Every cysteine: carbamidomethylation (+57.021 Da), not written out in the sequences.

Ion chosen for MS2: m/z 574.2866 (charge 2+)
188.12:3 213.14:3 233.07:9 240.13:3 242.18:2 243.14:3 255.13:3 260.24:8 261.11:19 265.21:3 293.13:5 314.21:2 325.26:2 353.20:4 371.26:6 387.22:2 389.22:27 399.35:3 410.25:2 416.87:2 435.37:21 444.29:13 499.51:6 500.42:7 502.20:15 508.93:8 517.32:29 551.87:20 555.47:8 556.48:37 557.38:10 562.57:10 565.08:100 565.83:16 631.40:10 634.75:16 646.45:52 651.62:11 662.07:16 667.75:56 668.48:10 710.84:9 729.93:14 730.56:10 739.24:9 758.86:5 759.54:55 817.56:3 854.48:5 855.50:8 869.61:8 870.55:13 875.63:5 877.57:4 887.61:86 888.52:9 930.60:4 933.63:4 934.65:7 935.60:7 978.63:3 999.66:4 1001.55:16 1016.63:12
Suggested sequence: MEQLEQELK
Probability: 0.99
Alternatives: n/a
Chemical formula: C48H82N12O18S
Share of listed intensity explained: 58%
Backbone bonds with an ion: 7 of 8
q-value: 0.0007
From protein: DNA-directed DNA polymerase (dnaX, A0A0H3K6D2)
Location: 379-387
Taxon: Staphylococcus aureus
Precursor neutral mass: 1146.559 Da
Order taken from the database: Q6-E7
Peak annotations:
y2 260.24
y4 517.32
y5 646.45
y6 759.54
y7 887.61
y7(2+) 444.29
y8 1016.63
y8(2+) 508.93
b2 261.11
b3 389.22
b4 502.20
b5 631.40
b8 1001.55
y2-H2O 242.18
y7-H2O 869.61
y7-H2O(2+) 435.37
y8-NH3 999.66
b2-H2O 243.14
a2 233.07
y7-NH3 or b7-H2O 870.55
prec-H2O(2+) 565.08

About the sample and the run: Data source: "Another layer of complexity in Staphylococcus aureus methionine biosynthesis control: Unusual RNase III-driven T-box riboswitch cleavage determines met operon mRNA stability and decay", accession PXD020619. Organism(s): Staphylococcus aureus subsp. aureus str. Newman. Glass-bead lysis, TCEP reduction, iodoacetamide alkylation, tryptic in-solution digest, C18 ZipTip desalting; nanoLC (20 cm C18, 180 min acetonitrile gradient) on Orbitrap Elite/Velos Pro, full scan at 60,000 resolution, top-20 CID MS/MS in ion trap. Sample details: strain: Newman; material: cells; medium: chemically defined medium without methionine; treatment: methionine addition after methionine deprivation; dose: 10 mM methionine. Peptides were produced with trypsin as the protease. Fragments were measured at unit resolution, so match them within 0.5 m/z.